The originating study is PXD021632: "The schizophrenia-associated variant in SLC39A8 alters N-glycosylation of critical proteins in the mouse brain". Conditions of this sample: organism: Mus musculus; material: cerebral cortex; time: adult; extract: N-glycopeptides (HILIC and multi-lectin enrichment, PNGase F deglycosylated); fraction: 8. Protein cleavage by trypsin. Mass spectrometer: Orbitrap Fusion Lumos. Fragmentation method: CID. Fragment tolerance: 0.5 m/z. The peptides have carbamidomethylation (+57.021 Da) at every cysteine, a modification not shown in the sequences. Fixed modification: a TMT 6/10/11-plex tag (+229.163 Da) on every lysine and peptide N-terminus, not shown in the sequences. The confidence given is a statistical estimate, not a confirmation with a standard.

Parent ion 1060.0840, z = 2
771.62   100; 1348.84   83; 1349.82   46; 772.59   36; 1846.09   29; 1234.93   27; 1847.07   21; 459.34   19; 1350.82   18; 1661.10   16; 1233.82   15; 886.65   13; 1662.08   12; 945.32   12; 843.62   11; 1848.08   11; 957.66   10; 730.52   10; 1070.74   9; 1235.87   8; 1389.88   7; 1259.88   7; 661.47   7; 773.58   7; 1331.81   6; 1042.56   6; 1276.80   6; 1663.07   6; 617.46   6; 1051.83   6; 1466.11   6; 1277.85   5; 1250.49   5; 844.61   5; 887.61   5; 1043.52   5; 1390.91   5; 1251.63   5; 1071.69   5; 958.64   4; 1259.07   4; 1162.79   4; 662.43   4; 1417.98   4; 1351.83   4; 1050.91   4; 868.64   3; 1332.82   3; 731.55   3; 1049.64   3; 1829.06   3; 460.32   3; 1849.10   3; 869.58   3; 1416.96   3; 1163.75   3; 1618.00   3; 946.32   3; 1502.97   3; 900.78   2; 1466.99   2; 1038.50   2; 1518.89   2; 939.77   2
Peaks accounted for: b2 459.34, b2 iso1 460.32, b4 617.46, b5 730.52, b5 iso1 731.55, y7 771.62, y7 iso1 772.59, b6 843.62, b6 iso1 844.61, y8-H2O 868.64, y8 886.65, y8 iso1 887.61, b7-H2O 939.77, b7 957.66, b7 iso1 958.64, y9 1049.64, b8 1070.74, b8 iso1 1071.69, y10 1162.79, y10 iso1 1163.75, b9 1233.82, y11-NH3 1259.88, y11 1276.80, y11 iso1 1277.85, b10-NH3 1331.81, b10-NH3 iso1 1332.82, b10 1348.84, b10 iso1 1349.82, y12 1389.88, y12 iso1 1390.91, y13 1502.97, b12 1518.89, b13 1618.00, y15 1661.10, y15 iso1 1662.08, b15-NH3 1829.06, b15 1846.09, b15 iso1 1847.07
Call: NDGTILNLYN[Deamidated]GLVLDVR, 99%
Precursor error: +0.5 ppm; Backbone bonds with an ion: 11 of 16; Measured neutral mass: 2118.153 Da; Stretches of unproven order: N1-D2, G3-T4, G11-L12, L14-D15, V16-R17